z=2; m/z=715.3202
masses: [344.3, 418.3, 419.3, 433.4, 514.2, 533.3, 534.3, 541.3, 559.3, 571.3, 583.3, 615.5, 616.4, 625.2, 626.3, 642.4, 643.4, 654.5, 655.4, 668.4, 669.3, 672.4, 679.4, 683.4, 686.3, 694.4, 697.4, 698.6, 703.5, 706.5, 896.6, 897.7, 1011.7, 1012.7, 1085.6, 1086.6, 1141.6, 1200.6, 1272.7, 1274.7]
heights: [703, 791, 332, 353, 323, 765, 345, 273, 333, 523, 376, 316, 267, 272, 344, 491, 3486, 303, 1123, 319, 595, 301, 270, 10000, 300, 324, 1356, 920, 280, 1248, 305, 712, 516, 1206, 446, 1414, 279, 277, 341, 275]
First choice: [TMT6plex]-ELSM[Oxidation]C[Carbamidomethyl]EMER [about even]; or [TMT6plex]-ELSMC[Carbamidomethyl]EM[Oxidation]ER [less likely]
Too few site-determining ions to place the modification firmly.
Species: Homo sapiens | Measured neutral mass: 1428.626 Da
Matched peaks, assuming the first: {"b3": 559.3, "y3-NH3": 418.3, "b3-H2O": 541.3}

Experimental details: The sample under study is from Homo sapiens. Proteolytic enzyme: trypsin. For these measurements the instrument was Orbitrap Fusion Lumos and fragmentation was done by CID. Fragment m/z values are accurate only to about 0.5.